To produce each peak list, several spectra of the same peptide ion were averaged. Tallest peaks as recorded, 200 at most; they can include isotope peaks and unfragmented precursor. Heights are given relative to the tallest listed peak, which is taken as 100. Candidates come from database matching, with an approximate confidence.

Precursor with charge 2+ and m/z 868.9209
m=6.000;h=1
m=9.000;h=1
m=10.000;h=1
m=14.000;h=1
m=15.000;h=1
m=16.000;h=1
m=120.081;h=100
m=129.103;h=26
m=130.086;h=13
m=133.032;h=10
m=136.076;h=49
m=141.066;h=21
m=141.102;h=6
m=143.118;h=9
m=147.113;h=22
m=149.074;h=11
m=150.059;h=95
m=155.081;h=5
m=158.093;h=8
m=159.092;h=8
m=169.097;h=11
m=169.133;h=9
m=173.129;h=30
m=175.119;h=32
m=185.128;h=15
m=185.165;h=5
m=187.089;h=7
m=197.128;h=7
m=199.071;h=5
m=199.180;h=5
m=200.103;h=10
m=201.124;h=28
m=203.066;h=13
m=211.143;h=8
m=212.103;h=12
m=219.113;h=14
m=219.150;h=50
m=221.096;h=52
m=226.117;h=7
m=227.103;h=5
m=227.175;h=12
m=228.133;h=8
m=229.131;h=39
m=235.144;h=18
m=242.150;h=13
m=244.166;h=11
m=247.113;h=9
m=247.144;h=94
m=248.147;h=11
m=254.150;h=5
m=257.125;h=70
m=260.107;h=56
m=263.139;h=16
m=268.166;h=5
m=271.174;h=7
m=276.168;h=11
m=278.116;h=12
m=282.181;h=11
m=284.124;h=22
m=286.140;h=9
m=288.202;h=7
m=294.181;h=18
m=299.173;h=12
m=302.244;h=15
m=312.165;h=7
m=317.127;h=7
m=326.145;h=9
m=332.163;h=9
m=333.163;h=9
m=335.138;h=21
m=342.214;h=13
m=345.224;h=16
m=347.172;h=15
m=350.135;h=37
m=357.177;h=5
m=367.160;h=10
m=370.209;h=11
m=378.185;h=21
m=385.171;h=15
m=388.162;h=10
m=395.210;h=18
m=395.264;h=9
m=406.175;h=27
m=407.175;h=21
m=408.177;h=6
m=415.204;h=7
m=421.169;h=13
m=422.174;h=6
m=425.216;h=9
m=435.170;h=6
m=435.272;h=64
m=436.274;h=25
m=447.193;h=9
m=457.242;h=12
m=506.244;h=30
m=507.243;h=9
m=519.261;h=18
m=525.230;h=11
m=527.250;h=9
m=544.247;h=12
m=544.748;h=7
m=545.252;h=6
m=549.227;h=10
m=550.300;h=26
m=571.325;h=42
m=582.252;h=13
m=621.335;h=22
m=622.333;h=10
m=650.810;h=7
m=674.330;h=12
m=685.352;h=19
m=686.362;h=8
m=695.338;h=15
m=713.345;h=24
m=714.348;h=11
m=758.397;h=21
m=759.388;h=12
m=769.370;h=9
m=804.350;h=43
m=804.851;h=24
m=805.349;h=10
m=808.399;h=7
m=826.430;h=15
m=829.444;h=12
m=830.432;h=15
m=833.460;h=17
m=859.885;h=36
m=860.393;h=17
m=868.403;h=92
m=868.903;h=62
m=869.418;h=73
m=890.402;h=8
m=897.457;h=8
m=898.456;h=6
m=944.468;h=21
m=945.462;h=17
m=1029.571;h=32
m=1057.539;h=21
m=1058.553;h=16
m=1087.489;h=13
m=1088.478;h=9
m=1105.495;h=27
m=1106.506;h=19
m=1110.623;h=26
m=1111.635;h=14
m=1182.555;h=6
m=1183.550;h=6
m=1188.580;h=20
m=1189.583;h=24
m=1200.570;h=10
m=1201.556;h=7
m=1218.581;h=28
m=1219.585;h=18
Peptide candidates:
1. VFMQPASEGTGIIAGGAM (near certain)
Mods: none | Molecular formula: C75H121N19O24S2 | Monoisotopic mass: 1735.8273 Da | Explained intensity: 33% | Cleavages seen: 12 of 17
What each peak is:
m/z 120.081: imm. F
m/z 150.059: y1+
m/z 219.150: a2+
m/z 221.096: y2+
m/z 229.131: b2-H2O+
m/z 242.150: int. IAG
m/z 247.144: b2+
m/z 248.147: b2+ iso1
m/z 257.125: int. AGGA
m/z 260.107: y3-H2O+
m/z 278.116: y3+
m/z 299.173: int. IAGG
m/z 317.127: y4-H2O+
m/z 335.138: y4+
m/z 378.185: b3+
m/z 385.171: int. PASE
m/z 406.175: y5+
m/z 407.175: int. FMQ
m/z 408.177: int. FMQ iso1
m/z 506.244: b4+
m/z 507.243: b4+ iso1
m/z 519.261: y6+
m/z 674.330: b6+
m/z 890.402: b8+
m/z 1087.489: b11-H2O+
m/z 1088.478: b11-NH3+
m/z 1105.495: b11+
m/z 1106.506: b11+ iso1
m/z 1200.570: b12-H2O+
m/z 1201.556: b12-NH3+
m/z 1218.581: b12+
m/z 1219.585: b12+ iso1

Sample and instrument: Derived from Escherichia coli. Fragmentation used: HCD.